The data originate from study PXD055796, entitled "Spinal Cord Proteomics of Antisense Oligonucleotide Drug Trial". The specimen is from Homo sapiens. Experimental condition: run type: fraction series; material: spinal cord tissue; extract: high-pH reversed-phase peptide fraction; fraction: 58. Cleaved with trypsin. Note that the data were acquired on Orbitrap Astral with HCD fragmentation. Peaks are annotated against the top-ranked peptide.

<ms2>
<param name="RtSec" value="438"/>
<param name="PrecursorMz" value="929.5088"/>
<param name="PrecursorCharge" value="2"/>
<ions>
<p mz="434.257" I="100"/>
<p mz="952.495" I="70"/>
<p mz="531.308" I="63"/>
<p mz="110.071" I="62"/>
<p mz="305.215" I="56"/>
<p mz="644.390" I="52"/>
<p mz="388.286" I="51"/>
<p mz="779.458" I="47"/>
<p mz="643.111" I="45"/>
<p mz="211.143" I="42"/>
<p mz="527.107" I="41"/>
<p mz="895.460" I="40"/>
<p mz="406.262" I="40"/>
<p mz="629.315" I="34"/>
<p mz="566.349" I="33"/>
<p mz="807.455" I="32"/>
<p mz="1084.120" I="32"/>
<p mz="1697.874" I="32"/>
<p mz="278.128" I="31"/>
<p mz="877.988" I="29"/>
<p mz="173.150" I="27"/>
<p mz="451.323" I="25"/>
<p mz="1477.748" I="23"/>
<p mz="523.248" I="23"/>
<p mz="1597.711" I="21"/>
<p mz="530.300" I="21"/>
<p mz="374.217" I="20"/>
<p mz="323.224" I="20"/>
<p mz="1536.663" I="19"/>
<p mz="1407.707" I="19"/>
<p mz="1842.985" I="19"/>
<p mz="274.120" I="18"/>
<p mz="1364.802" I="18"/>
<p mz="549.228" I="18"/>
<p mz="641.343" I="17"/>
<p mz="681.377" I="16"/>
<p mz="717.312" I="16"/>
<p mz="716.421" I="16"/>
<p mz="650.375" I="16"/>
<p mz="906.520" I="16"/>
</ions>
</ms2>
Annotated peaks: 451.323 (y1), 566.349 (y2), 681.377 (y3), 895.460 (y5), 952.495 (y6), 434.257 (b1), 531.308 (b2), 644.390 (b3), 807.455 (b4), 906.520 (b5), 1407.707 (b10), 406.262 (a1), 779.458 (a4), 530.300 (internal PLYVG), 305.215 (whole tag)
Match: (tmtpro)-EPLYVGVDDDK(tmtpro)
Estimated probability: 99%
Molecular formula: C71[13C]14H134N14[15N]4O27
Precursor mass error: +0.7 ppm
Share of listed intensity explained: 48%
Bonds covered: 9 of 10
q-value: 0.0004
Species: Homo sapiens
Order not fixed by the main ion series: V7-D8